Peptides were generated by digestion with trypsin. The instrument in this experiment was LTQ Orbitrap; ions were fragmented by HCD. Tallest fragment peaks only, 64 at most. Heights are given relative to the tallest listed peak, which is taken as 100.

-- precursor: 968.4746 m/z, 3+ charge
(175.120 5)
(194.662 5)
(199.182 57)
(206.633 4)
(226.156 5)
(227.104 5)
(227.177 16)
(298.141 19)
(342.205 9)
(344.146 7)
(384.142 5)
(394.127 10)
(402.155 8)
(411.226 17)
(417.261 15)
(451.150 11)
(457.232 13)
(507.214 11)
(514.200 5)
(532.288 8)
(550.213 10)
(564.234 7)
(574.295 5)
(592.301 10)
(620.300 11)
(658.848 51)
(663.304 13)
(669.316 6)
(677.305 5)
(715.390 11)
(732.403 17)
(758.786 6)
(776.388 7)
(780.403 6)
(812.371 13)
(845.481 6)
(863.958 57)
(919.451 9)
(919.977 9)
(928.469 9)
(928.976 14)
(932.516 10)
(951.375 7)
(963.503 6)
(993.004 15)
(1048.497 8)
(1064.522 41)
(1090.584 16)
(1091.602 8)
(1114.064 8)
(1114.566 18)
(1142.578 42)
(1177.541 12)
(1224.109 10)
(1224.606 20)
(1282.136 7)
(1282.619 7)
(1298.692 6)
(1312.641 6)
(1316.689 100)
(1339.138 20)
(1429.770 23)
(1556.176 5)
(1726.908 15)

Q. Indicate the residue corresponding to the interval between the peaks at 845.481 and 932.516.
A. The separation is 87.035, consistent with serine (S) at residue mass 87.032.

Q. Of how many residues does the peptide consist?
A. Length: 26 residues.

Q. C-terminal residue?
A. Arginine, symbol R.

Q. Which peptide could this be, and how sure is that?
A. LIDDYGVE[+14.0157]EEPAELPEGTSLTVDNKR
Match probability: 0.90
Lower-ranked matches: none

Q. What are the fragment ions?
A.
| m/z | ion |
|---|---|
| 175.120 | y1 |
| 199.182 | a2 |
| 227.104 | EP internal |
| 227.177 | b2 |
| 298.141 | EPA internal |
| 342.205 | b3 |
| 344.146 | IDD internal |
| 384.142 | E[+14.0157]EE-H2O internal |
| 394.127 | DDY internal |
| 402.155 | E[+14.0157]EE internal |
| 411.226 | PAEL internal |
| 417.261 | y3 |
| 451.150 | DDYG internal |
| 457.232 | b4 |
| 507.214 | IDDY internal |
| 532.288 | y4 |
| 592.301 | a5 |
| 620.300 | b5 |
| 658.848 | y12^2 |
| 715.390 | y13^2 |
| 732.403 | y6 |
| 776.388 | b7 |
| 845.481 | y7 |
| 863.958 | y16^2 |
| 919.451 | b8 |
| 919.977 | y17-NH3^2 |
| 928.469 | y17^2 |
| 928.976 | y17^2+i |
| 932.516 | y8 |
| 993.004 | y18^2 |
| 1048.497 | b9 |
| 1064.522 | y19^2 |
| 1090.584 | y10 |
| 1114.064 | y20^2 |
| 1114.566 | y20^2+i |
| 1142.578 | y21^2 |
| 1177.541 | b10 |
| 1224.109 | y22^2 |
| 1224.606 | y22^2+i |
| 1298.692 | y12-H2O |
| 1316.689 | y12 |
| 1339.138 | y24^2 |
| 1429.770 | y13 |
| 1726.908 | y16 |

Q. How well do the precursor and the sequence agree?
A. Expected m/z 968.4767; deviation -2.2 ppm.